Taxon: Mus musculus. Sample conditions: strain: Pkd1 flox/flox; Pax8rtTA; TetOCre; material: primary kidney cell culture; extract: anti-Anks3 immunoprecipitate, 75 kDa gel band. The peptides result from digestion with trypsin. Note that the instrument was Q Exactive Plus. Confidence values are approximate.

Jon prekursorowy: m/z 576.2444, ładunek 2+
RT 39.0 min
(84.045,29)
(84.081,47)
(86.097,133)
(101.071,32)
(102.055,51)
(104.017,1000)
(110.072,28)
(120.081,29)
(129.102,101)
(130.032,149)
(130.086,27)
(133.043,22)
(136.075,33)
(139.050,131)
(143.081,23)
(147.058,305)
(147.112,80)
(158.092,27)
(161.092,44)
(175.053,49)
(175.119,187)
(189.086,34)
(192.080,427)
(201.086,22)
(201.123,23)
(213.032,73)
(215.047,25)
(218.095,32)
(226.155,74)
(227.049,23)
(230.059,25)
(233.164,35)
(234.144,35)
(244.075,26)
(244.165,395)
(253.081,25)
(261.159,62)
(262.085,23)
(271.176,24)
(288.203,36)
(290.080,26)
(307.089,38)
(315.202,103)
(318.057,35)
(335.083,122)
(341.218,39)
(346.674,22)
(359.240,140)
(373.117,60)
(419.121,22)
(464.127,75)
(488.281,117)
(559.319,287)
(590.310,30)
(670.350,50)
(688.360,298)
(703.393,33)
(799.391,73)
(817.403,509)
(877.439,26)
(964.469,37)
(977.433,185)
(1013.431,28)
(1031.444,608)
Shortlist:
1. C(+71.04)C(+57.02)EEAEALR, fairly high
Intensity explained: 40%; Cleavages seen: 8 of 8; From protein: Ankyrin repeat and SAM domain-containing protein 3 (Anks3, Q9CZK6); Protein's organism: Mus musculus; Observed mass: 1150.474 Da
Labelled peaks:
(84.045,29) <E-H2O immonium>
(84.081,47) <?>
(86.097,133) <L/I immonium>
(101.071,32) <?>
(102.055,51) <E immonium>
(104.017,1000) <?>
(110.072,28) <?>
(120.081,29) <?>
(129.102,101) <?>
(130.032,149) <?>
(130.086,27) <?>
(133.043,22) <C(cam) immonium>
(136.075,33) <?>
(139.050,131) <?>
(143.081,23) <?>
(147.058,305) <a(1)>
(147.112,80) <?>
(158.092,27) <y(1)-NH3>
(161.092,44) <?>
(175.053,49) <?>
(175.119,187) <y(1)>
(189.086,34) <?>
(192.080,427) <?>
(201.086,22) <?>
(201.123,23) <?>
(213.032,73) <?>
(215.047,25) <?>
(218.095,32) <?>
(226.155,74) <?>
(227.049,23) <?>
(230.059,25) <?>
(233.164,35) <?>
(234.144,35) <?>
(244.075,26) <?>
(244.165,395) <?>
(253.081,25) <?>
(261.159,62) <?>
(262.085,23) <?>
(271.176,24) <y(2)-NH3>
(288.203,36) <y(2)>
(290.080,26) <?>
(307.089,38) <a(2)>
(315.202,103) <?>
(318.057,35) <?>
(335.083,122) <b(2)>
(341.218,39) <?>
(346.674,22) <?>
(359.240,140) <y(3)>
(373.117,60) <?>
(419.121,22) <int C(+57.02)EE>
(464.127,75) <b(3)>
(488.281,117) <y(4)>
(559.319,287) <y(5)>
(590.310,30) <?>
(670.350,50) <y(6)-H2O>
(688.360,298) <y(6)>
(703.393,33) <?>
(799.391,73) <y(7)-H2O>
(817.403,509) <y(7)>
(877.439,26) <?>
(964.469,37) <?>
(977.433,185) <y(8)>
(1013.431,28) <?>
(1031.444,608) <?>